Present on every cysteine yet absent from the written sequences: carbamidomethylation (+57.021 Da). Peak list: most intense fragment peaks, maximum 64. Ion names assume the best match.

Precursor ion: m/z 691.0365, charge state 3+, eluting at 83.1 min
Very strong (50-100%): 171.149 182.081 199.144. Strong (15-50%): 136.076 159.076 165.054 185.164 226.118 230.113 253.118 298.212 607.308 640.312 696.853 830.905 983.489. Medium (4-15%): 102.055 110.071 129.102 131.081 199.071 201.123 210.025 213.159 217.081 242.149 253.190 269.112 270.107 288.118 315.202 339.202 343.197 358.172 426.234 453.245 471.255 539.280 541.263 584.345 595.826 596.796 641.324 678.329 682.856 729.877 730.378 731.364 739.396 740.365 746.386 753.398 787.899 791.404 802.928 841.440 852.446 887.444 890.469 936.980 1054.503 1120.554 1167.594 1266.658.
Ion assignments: 182.081: y1 +Y, 269.112: y2 +S, 607.308: y5 +PQI, 983.489: y9, 1120.554: y10 +H, 729.877: y14^2, 830.905: y16^2 +SD, 887.444: y17^2 +L, 936.980: y18^2 +V, 199.144: b2 +VV, 298.212: b3 +V, 171.149: a2, 185.164: VL-CO internal, 201.123: LS internal, 213.159: VL internal, 226.118: PQ internal, 242.149: QI internal, 270.107: DGP internal, 339.202: PQI internal, 426.234: PQIS internal, 110.071: imm. H, 136.076: imm. Y, 730.378: y14^2 iso1
Putative peptide: VVVLSDGPALHPAHAPQISY (good)
Calculated monoisotopic mass: 2070.0898 Da | Precursor mass error: -1.0 ppm | Intensity explained: 59% | Cleavages seen: 9 of 19 | Organism: Homo sapiens | Measured neutral mass: 2070.088 Da

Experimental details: The sample was obtained from Homo sapiens. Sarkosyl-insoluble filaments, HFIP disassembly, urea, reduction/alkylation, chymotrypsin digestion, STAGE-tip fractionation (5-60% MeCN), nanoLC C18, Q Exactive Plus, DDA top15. Conditions of this sample: material: prefrontal cortex, sarkosyl-insoluble filament extract; clinical group: FTLD-TDP type C; extract: sarkosyl-insoluble, chymotrypsin digest; fraction: 1. Peptides were produced with chymotrypsin as the protease. Acquired on Q Exactive Plus with HCD.